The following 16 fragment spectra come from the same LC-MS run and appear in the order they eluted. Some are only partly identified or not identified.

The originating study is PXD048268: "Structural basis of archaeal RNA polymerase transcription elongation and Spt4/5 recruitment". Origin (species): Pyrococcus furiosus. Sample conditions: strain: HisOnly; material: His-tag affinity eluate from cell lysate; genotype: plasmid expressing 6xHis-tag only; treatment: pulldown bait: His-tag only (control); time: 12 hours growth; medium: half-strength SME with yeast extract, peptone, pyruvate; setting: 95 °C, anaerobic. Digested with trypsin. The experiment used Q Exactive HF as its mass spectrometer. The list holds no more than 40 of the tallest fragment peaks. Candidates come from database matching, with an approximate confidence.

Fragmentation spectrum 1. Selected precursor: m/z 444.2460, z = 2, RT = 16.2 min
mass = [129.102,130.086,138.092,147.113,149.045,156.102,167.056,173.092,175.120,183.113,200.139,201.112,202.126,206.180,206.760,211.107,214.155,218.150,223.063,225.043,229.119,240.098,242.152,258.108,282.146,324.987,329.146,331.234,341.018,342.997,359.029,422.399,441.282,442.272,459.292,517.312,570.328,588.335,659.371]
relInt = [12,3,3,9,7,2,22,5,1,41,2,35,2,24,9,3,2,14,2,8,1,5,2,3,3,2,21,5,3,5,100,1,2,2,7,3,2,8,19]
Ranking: {"EVAEQIAK": "secure"}
Peaks accounted for: 129.102 = y1-H2O; 130.086 = y1-NH3; 147.113 = y1; 200.139 = y2-H2O; 211.107 = b2-H2O; 218.150 = y2; 229.119 = b2; 282.146 = b3-H2O; 331.234 = y3; 441.282 = y4-H2O; 459.292 = y4; 570.328 = y5-H2O; 588.335 = y5; 659.371 = y6

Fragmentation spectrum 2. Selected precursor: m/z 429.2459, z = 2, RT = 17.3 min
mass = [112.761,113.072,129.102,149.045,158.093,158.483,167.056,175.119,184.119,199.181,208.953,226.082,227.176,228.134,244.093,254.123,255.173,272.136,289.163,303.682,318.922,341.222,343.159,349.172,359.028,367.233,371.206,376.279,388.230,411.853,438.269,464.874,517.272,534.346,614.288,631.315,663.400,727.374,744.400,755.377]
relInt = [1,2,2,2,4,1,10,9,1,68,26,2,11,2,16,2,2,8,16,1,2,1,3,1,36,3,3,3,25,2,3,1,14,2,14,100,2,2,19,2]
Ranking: {"IINEVGGR": "secure"}
Peaks accounted for: 158.093 = y1-NH3; 175.119 = y1; 199.181 = a2; 226.082 = int. NE-H2O; 227.176 = b2; 228.134 = int. IN; 244.093 = int. NE; 272.136 = y3-NH3; 289.163 = y3; 341.222 = b3; 343.159 = int. NEV; 371.206 = y4-NH3; 388.230 = y4; 517.272 = y5; 614.288 = y6-NH3; 631.315 = y6; 727.374 = y7-NH3; 744.400 = y7

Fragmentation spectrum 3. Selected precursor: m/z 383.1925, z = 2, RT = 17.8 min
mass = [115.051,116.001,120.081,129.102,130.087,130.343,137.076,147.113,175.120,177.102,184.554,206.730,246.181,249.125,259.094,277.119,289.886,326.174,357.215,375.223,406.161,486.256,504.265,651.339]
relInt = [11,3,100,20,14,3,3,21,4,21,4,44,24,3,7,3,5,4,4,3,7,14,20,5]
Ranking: {"GGFEEVK": "secure"}
Peaks accounted for: 115.051 = b2; 120.081 = imm. F; 129.102 = y1-H2O; 130.087 = y1-NH3; 147.113 = y1; 246.181 = y2; 249.125 = int. FE-CO; 259.094 = int. EE; 277.119 = int. FE; 326.174 = y5²⁺; 357.215 = y3-H2O; 375.223 = y3; 406.161 = int. FEE; 486.256 = y4-H2O; 504.265 = y4; 651.339 = y5

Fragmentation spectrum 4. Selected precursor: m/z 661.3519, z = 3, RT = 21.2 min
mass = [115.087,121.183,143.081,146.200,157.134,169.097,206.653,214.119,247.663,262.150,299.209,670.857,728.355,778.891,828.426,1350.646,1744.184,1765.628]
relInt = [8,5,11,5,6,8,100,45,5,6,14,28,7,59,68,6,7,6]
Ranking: {"AAAIVTDEGGRTSHAAIVSR": "probable"}
Peaks accounted for: 115.087 = a2; 143.081 = b2; 214.119 = b3; 262.150 = y2; 670.857 = y13²⁺; 728.355 = y14²⁺; 778.891 = y15²⁺; 828.426 = b9

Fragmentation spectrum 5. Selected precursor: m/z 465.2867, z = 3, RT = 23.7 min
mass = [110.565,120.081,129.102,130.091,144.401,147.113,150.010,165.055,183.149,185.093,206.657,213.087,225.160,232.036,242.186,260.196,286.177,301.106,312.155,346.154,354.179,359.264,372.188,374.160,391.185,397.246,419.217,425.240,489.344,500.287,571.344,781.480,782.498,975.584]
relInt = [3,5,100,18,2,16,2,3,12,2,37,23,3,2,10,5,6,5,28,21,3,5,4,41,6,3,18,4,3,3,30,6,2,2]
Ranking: {"LKNEKPIPDVIK": "secure"}
Peaks accounted for: 129.102 = y1-H2O; 147.113 = y1; 225.160 = b2-NH3; 242.186 = b2; 260.196 = y2; 286.177 = y5²⁺; 359.264 = y3; 571.344 = y5; 781.480 = y7

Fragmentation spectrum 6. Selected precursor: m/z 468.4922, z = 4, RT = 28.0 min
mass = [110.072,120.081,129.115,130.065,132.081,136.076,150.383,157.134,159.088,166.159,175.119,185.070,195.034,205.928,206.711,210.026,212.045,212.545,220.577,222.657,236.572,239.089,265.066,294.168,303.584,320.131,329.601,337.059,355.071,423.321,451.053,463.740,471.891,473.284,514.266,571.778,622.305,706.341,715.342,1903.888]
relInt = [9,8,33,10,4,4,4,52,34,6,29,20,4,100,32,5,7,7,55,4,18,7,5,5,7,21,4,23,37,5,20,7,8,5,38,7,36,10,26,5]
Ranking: {"ALTGVWTDTHSEELRR": "probable"}
Peaks accounted for: 110.072 = imm. H; 129.115 = imm. R; 157.134 = a2; 175.119 = y1; 222.657 = y3²⁺; 463.740 = y7²⁺; 514.266 = y8²⁺; 571.778 = y9²⁺; 622.305 = y10²⁺; 706.341 = y11-H2O²⁺; 715.342 = y11²⁺

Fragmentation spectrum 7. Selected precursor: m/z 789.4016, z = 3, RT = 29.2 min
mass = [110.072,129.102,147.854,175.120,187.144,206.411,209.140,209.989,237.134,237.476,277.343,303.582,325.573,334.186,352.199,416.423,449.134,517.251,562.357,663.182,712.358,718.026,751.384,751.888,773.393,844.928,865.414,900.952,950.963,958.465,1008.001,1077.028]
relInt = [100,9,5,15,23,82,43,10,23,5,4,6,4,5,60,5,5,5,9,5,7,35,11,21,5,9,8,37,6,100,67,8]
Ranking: {"TLHVDNANPAVIANYPEESRR": "probable"}
Peaks accounted for: 110.072 = imm. H; 175.120 = y1; 187.144 = a2; 209.140 = int. HV-CO; 237.134 = int. HV; 334.186 = b3-H2O; 352.199 = b3; 517.251 = b10²⁺; 718.026 = y19³⁺; 751.384 = b7; 773.393 = y6; 865.414 = b8; 900.952 = y16²⁺; 958.465 = y17²⁺; 1008.001 = y18²⁺

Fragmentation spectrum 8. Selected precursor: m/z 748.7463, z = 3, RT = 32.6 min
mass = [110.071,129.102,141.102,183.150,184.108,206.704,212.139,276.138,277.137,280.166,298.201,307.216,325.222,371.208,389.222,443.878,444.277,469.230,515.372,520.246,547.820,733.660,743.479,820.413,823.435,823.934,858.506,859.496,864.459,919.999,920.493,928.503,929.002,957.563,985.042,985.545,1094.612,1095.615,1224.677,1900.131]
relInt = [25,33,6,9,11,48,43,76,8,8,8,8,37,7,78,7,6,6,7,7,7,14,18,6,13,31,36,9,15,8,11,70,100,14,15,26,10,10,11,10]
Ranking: {"M[+15.9949]KLPLGHDLEHVDVELVRK": "probable"}
Peaks accounted for: 110.071 = imm. H; 129.102 = y1-H2O; 212.139 = b2-CH4SO; 276.138 = b2; 325.222 = b3-CH4SO; 371.208 = b3-H2O; 389.222 = b3; 515.372 = y4; 547.820 = y9²⁺; 743.479 = y6; 823.435 = y14²⁺; 858.506 = y7; 919.999 = y16-NH3²⁺; 920.493 = y16-NH3²⁺+i; 928.503 = y16²⁺; 929.002 = y16²⁺+i; 957.563 = y8; 985.042 = y17²⁺; 985.545 = y17²⁺+i

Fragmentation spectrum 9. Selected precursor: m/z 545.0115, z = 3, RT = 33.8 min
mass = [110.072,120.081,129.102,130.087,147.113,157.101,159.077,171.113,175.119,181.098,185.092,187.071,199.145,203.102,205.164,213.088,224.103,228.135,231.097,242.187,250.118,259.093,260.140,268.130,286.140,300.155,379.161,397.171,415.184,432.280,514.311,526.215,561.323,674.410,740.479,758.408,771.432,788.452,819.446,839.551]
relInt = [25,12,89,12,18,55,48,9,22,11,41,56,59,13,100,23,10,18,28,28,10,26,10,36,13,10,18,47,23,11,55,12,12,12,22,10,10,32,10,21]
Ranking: {"ILNPDKIVLIPNKR": "probable"}
Peaks accounted for: 175.119 = y1; 514.311 = y4; 740.479 = y6; 839.551 = y7

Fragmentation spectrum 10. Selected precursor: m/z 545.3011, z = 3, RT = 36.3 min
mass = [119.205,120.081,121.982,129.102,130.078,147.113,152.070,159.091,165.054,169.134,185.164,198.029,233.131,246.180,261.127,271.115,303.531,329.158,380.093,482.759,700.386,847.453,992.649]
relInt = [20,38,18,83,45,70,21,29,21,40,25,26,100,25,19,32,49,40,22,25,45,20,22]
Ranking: {"M[+15.9949]IVIGEKFPEVEVK": "probable"}
Peaks accounted for: 120.081 = imm. F; 129.102 = y1-H2O; 147.113 = y1; 233.131 = a2; 246.180 = y2; 261.127 = b2; 700.386 = y6; 847.453 = y7

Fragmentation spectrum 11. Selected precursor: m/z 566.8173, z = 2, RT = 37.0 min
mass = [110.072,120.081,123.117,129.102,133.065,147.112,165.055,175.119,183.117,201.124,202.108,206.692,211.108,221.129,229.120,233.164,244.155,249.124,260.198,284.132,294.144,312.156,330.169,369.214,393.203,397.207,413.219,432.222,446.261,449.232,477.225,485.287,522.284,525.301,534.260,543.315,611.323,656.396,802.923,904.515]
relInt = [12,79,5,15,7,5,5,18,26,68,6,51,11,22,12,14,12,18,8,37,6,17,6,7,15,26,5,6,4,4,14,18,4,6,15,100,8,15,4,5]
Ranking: {"EVTFIPGELK": "secure"}
Peaks accounted for: 120.081 = imm. F; 129.102 = y1-H2O; 147.112 = y1; 201.124 = a2; 211.108 = b2-H2O; 221.129 = int. TF-CO; 229.120 = b2; 249.124 = int. TF; 260.198 = y2; 312.156 = b3-H2O; 330.169 = b3; 397.207 = int. IPGE; 446.261 = y4; 477.225 = b4; 525.301 = y5-H2O; 543.315 = y5; 656.396 = y6; 904.515 = y8

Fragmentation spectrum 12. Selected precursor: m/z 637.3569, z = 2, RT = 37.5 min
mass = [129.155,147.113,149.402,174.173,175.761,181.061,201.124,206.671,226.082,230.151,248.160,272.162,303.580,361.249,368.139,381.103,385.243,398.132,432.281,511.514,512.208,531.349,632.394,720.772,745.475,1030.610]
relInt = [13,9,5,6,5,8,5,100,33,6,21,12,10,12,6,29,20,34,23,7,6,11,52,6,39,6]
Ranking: {"ENDGLITVALTK": "secure"}
Peaks accounted for: 147.113 = y1; 201.124 = int. TV; 226.082 = b2-H2O; 230.151 = y2-H2O; 248.160 = y2; 272.162 = int. TVA; 361.249 = y3; 385.243 = int. GLIT; 398.132 = b4-H2O; 432.281 = y4; 531.349 = y5; 632.394 = y6; 745.475 = y7; 1030.610 = y10

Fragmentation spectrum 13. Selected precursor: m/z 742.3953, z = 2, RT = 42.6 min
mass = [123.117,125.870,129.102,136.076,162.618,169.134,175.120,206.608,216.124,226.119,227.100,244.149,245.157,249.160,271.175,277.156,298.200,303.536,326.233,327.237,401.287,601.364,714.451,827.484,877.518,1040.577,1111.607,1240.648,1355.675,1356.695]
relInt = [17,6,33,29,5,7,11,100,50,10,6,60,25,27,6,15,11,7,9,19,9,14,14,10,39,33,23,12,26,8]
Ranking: {"KDEAYYIAEILR": "secure"}
Peaks accounted for: 136.076 = imm. Y; 175.120 = y1; 226.119 = b2-H2O; 227.100 = b2-NH3; 271.175 = y2-NH3; 401.287 = y3; 601.364 = y5; 714.451 = y6; 877.518 = y7; 1040.577 = y8; 1111.607 = y9; 1240.648 = y10; 1355.675 = y11

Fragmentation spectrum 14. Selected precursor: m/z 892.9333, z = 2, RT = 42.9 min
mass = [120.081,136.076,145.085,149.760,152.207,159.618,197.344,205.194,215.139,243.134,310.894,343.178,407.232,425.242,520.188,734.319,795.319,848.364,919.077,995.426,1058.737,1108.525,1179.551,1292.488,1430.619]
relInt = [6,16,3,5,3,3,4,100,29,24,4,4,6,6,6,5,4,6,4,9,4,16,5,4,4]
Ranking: {"ELLSYAIFNEEEEAK": "probable"}
Peaks accounted for: 120.081 = imm. F; 136.076 = imm. Y; 215.139 = a2; 243.134 = b2; 425.242 = b4-H2O; 734.319 = y6; 848.364 = y7; 995.426 = y8; 1108.525 = y9; 1179.551 = y10

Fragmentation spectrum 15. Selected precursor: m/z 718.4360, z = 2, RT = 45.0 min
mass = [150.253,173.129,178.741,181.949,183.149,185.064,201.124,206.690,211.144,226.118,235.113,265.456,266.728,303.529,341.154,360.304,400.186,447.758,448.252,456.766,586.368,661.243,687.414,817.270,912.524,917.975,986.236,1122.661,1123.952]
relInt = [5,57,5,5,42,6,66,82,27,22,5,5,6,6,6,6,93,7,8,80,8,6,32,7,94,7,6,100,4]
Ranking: {"SIIPLPQTVAGAIR": "probable"}
Peaks accounted for: 173.129 = a2; 183.149 = int. IP-CO; 201.124 = b2; 211.144 = int. IP; 226.118 = int. PQ; 447.758 = y9-H2O²⁺; 448.252 = y9-NH3²⁺; 456.766 = y9²⁺; 586.368 = y6; 687.414 = y7; 912.524 = y9; 1122.661 = y11

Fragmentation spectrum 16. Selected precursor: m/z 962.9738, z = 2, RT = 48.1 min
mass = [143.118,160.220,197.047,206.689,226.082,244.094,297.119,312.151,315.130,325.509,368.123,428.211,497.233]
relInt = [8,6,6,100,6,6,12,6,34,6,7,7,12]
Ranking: {"ENAISISQDLQNM[+15.9949]YGII": "uncertain"}
Peaks accounted for: 226.082 = b2-H2O; 244.094 = b2; 297.119 = b3-H2O; 315.130 = b3; 428.211 = b4; 497.233 = b5-H2O